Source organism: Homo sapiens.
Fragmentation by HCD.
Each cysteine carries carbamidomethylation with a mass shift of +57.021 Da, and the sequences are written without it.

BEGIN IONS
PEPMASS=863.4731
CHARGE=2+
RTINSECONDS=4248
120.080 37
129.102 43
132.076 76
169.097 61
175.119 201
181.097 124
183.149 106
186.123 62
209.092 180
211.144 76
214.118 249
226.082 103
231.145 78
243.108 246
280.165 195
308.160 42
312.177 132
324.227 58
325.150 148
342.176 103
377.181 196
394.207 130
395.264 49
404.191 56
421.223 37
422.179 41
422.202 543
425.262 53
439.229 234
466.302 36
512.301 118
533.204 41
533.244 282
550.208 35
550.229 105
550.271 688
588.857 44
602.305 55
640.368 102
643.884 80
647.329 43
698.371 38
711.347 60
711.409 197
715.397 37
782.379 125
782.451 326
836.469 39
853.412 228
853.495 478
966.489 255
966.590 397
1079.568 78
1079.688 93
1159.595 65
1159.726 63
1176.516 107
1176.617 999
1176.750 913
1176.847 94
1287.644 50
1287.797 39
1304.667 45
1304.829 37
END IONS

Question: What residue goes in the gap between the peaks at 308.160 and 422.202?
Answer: The gap equals 114.042 and corresponds to asparagine (N), which has a residue mass of 114.043.

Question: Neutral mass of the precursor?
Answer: It is 1724.932 Da, since (m/z − 1.00728) × 2 gives that value.

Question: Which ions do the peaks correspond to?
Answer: y1 175.119; y2 312.177; y3 425.262; b2 209.092; b3 308.160; b4 422.202; b4-H2O 404.191; a2 181.097; a3 280.165; a4 394.207; int(AAA) 214.118; int(PIL) 324.227; int(VNQ) 342.176; int(PILA) 395.264; int(PVNQ) 439.229; int(PILAA) 466.302

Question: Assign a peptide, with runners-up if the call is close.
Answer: [-17.0265]-QPVNQPILAAAQSLHR (confidence 99%)

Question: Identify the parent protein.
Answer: Vinculin (VCL, P18206), residues 960 to 975.

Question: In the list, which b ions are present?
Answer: b2, b3 and b4.

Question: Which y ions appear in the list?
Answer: y1, y2 and y3.